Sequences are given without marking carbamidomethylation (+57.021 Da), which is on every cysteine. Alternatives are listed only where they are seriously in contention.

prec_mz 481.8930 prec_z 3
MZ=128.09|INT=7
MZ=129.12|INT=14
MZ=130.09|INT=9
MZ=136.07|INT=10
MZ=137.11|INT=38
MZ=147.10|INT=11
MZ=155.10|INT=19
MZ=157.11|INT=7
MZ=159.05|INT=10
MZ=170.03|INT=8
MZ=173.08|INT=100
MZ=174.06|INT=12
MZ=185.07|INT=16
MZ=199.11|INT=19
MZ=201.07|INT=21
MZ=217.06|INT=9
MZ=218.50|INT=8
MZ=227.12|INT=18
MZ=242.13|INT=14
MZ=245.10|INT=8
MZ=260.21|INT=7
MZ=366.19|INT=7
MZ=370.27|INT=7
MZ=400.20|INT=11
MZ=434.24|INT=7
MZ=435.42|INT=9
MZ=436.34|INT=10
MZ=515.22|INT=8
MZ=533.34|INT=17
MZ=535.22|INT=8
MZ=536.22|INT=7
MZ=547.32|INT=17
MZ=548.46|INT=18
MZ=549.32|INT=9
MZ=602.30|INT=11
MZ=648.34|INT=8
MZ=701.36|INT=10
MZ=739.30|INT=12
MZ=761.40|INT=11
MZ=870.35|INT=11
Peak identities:
155.10 y1 +K[Label:13C(6)15N(2)]
242.13 y2 +S
157.11 y3^2 +A
400.20 y4 +S
515.22 y5 +D
602.30 y6 +S
739.30 y7 +H
370.27 y7^2
870.35 y8 +M
366.19 y10^3 +PE
201.07 b2 +SI
137.11 y1-18
173.08 a2
Suggested sequence: SIFPEMHSDSASK[Label:13C(6)15N(2)]
Certainty: confident, 99%
Monoisotopic mass: 1442.6591 Da; Error: -1.4 ppm; Matched intensity: 47%; From protein: Rho GTPase-activating protein 17 (ARHGAP17, Q68EM7); Location: 850-862; Taxon: Homo sapiens; Observed mass: 1442.657 Da; Residues the ladder does not order: S1-I2, P4-E5

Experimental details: Species: Homo sapiens. Data were collected on Orbitrap Fusion. Fragment tolerance: 0.5 m/z.